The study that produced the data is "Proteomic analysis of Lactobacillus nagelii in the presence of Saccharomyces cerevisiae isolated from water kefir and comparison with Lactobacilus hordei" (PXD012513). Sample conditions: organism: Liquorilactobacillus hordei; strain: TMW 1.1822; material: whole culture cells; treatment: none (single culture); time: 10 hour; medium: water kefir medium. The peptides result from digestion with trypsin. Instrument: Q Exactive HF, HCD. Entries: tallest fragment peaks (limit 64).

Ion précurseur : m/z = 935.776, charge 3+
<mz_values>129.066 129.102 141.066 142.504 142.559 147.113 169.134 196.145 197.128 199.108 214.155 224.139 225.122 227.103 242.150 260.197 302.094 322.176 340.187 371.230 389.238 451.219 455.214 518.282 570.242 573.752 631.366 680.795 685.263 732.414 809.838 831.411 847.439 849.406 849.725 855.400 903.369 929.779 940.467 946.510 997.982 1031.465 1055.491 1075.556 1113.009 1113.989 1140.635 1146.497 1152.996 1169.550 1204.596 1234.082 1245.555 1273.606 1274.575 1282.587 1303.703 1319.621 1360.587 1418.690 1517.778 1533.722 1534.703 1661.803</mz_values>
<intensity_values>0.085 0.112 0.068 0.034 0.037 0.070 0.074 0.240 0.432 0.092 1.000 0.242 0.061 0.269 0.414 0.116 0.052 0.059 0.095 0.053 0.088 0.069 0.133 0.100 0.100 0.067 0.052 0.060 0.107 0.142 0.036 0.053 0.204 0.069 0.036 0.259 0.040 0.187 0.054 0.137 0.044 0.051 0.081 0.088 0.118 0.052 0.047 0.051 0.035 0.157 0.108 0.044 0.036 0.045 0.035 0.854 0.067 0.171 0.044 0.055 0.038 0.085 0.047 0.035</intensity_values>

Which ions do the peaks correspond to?
147.113 = y1 +K, 260.197 = y2 +L, 389.238 = y3 +E, 518.282 = y4 +E, 631.366 = y5 +L, 732.414 = y6 +T, 847.439 = y7 +D, 946.510 = y8 +V, 1075.556 = y9 +E, 1204.596 = y10 +E, 1319.621 = y11 +D, 1418.690 = y12 +V, 1533.722 = y13 +D, 1661.803 = y14 +K, 831.411 = y14^2+, 940.467 = y16^2+ +FA, 997.982 = y17^2+ +D, 1055.491 = y18^2+ +D, 1113.009 = y19^2+ +D, 1169.550 = y20^2+ +L, 1234.082 = y21^2+ +E, 1282.587 = y22^2+ +P, 855.400 = y22^3+, 242.150 = b2 +QL, 129.102 = y1-H2O, 371.230 = y3-H2O, 224.139 = b2-H2O, 225.122 = b2-NH3, 322.176 = b3-NH3, 451.219 = b4-NH3, 214.155 = a2, 929.779 = precursor-H2O^3+, 199.108 = internal-PE-CO, 227.103 = internal-PE, 340.187 = internal-LPE, 455.214 = internal-PELD, 570.242 = internal-PELDD

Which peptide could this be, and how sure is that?
QLPELDDDFAKDVDEEVDTLEELK 99%